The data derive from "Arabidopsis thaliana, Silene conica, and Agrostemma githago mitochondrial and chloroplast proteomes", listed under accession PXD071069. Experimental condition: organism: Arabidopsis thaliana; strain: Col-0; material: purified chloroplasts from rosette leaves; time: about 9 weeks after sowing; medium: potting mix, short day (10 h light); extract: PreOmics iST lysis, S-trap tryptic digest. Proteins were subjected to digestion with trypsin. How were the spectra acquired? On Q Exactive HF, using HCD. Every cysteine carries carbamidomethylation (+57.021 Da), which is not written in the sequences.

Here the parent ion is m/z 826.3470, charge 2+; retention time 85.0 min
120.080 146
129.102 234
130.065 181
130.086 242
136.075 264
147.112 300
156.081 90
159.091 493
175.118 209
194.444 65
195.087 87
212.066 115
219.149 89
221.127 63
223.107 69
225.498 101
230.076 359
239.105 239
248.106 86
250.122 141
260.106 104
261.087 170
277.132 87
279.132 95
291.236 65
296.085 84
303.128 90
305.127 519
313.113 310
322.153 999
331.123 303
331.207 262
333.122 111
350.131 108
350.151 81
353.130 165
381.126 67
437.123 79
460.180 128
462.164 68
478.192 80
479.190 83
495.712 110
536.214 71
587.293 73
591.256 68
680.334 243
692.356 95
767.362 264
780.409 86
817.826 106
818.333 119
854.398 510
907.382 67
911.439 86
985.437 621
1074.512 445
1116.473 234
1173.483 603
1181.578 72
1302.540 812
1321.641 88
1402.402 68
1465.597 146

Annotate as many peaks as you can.
y1 = 175.118 | y3 = 331.207 | y6 = 680.334 | y7 = 767.362 | y8 = 854.398 | y9 = 985.437 | y10 = 1116.473 | y12 = 1302.540 | y13 = 1465.597 | b2 = 350.151 | b3 = 479.190 | b4 = 536.214 | a2 = 322.153 | parent-NH3²⁺ = 817.826 | internal-YEG = 350.131 | imm(Y) = 136.075 | imm(W) = 159.091 | parent-NH3²⁺+i = 818.333

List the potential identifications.
- WYEGMMSSGYEGVR 99%

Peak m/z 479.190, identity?
The peak at m/z 479.190 is the ion b3, which here means the first 3 residues (WYE), charge 1+.

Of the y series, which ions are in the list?
y1, y3, y6, y7, y8, y9, y10, y12 and y13.

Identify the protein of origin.
Magnesium-chelatase subunit ChlH, chloroplastic (CHLH, Q9FNB0, Arabidopsis thaliana), residues 1277 to 1290.